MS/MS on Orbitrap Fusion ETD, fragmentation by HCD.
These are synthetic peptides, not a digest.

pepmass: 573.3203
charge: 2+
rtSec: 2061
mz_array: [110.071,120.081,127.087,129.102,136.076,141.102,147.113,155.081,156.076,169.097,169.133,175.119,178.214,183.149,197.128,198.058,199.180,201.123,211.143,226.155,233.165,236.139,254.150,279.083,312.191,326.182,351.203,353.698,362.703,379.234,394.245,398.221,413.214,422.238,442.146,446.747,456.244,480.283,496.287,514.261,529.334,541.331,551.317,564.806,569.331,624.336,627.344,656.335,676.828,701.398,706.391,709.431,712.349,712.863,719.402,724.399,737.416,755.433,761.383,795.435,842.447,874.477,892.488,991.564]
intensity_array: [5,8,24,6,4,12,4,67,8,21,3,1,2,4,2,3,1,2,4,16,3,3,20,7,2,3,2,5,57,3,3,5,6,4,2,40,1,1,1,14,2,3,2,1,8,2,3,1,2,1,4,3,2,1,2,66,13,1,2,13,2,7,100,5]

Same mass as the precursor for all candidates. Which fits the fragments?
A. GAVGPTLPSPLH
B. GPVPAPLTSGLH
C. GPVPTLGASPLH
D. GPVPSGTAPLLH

Answer: B
Compare the matched b and y ions: 1 for A, 17 for B, 10 for C and 11 for D.

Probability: 99%
Assignments:
  110.071 Imm-H
  127.087 a2
  141.102 int(PA-CO)
  155.081 b2
  156.076 y1
  169.097 int(PA)
  169.133 int(PV-CO)
  183.149 int(PL-CO)
  197.128 int(PV)
  211.143 int(PL)
  226.155 a3
  236.139 b3-H2O
  254.150 b3
  312.191 int(PLT)
  326.182 y3
  351.203 b4
  353.698 y7-H2O^2+
  362.703 y7^2+
  379.234 int(PAPL)
  394.245 a5
  398.221 y8^2+
  413.214 y4
  422.238 b5
  446.747 y9^2+
  456.244 int(PLTSG)
  480.283 int(PAPLT)
  496.287 y10^2+
  514.261 y5
  564.806 precursor-NH3^2+
  569.331 int(PLTSGL)
  627.344 y6
  706.391 y7-H2O
  724.399 y7
  795.435 y8
  874.477 y9-H2O
  892.488 y9
  991.564 y10